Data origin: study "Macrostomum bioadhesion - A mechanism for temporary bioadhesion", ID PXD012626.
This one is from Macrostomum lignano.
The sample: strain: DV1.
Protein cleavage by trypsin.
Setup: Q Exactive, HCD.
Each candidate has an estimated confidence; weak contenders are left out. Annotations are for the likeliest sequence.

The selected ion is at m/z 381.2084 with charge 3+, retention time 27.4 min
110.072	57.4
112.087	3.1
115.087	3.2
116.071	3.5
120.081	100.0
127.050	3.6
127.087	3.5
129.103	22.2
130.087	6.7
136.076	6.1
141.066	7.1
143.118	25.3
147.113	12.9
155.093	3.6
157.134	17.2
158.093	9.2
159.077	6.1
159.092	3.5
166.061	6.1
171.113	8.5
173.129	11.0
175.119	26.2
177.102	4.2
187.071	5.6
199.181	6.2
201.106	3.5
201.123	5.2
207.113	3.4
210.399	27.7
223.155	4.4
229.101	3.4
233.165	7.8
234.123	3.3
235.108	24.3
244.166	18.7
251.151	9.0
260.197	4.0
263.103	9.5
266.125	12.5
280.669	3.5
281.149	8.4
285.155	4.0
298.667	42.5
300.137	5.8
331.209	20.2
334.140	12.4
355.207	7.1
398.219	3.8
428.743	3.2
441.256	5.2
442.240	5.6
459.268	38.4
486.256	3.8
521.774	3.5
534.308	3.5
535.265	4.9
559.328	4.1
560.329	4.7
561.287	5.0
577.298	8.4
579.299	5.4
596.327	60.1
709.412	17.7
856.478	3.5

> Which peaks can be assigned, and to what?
{"175.119": "y1", "331.209": "y3", "459.268": "y4", "596.327": "y5", "298.667": "y5^2", "709.412": "y6", "355.207": "y6^2", "856.478": "y7", "428.743": "y7^2", "486.256": "y8^2", "521.774": "y9^2", "171.113": "b2", "158.093": "y1-17", "441.256": "y4-18", "442.240": "y4-17", "579.299": "y5-17", "143.118": "a2", "159.077": "AD-28 internal", "187.071": "AD internal", "223.155": "IH-28 internal", "235.108": "DF-28 internal", "251.151": "IH internal", "263.103": "DF internal", "266.125": "HQ internal", "285.155": "QGV internal", "334.140": "ADF internal", "398.219": "FIH internal", "110.072": "imm. H", "112.087": "imm. R-17", "120.081": "imm. F"}

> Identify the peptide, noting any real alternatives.
VADFIHQGVR, probability 99%